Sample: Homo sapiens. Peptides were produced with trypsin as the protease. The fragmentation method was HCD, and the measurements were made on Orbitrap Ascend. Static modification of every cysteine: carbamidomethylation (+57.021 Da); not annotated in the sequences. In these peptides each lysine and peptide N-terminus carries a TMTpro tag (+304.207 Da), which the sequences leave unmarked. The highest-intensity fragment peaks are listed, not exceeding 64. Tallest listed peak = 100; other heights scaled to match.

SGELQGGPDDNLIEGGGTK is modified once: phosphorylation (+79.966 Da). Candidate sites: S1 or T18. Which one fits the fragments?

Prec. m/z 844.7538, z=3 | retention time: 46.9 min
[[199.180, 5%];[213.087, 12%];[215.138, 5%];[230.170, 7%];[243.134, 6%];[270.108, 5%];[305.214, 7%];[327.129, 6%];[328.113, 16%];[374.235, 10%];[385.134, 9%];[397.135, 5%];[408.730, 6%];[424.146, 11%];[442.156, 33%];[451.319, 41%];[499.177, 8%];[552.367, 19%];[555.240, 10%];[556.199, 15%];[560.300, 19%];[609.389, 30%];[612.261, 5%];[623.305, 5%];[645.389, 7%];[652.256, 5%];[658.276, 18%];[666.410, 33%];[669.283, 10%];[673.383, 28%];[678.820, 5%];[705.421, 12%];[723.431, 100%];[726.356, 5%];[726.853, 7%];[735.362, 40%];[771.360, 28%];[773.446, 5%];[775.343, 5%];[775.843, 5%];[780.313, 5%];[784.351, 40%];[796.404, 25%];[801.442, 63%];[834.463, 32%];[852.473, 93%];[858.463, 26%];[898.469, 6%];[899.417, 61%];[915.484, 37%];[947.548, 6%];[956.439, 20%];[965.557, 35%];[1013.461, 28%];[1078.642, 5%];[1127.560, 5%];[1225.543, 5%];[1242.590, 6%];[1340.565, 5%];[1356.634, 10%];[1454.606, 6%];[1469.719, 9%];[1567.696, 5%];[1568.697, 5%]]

The site that agrees with y5 at 723.431, y6 at 852.473 and b5 at 899.417 is S1 and not T18. The modification is located at S1, i.e. S[+79.9663]GELQGGPDDNLIEGGGTK.

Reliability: 0.99
Peak labels: int. PD = 213.09 | int. EL-CO = 215.14 | int. EL = 243.13 | int. GPD = 270.11 | tag ion = 305.21 | int. GGPD = 327.13 | int. PDD = 328.11 | int. GPDD = 385.13 | int. PDDN = 442.16 | y1 = 451.32 | y2 = 552.37 | int. PDDNL = 555.24 | b3-H3PO4 = 560.30 | y3 = 609.39 | b3 = 658.28 | y4 = 666.41 | b4-H3PO4 = 673.38 | y5-H2O = 705.42 | y5 = 723.43 | b4 = 771.36 | b5-H3PO4 = 801.44 | y6-H2O = 834.46 | y6 = 852.47 | b6-H3PO4 = 858.46 | b5 = 899.42 | b7-H3PO4 = 915.48 | y7-H2O = 947.55 | b6 = 956.44 | y7 = 965.56 | b7 = 1013.46 | y8 = 1078.64 | b9-H3PO4 = 1127.56 | b9 = 1225.54 | b10-H3PO4 = 1242.59 | b10 = 1340.57 | b11-H3PO4 = 1356.63 | b11 = 1454.61 | b12-H3PO4 = 1469.72 | b12 = 1567.70 | b12 M+1 = 1568.70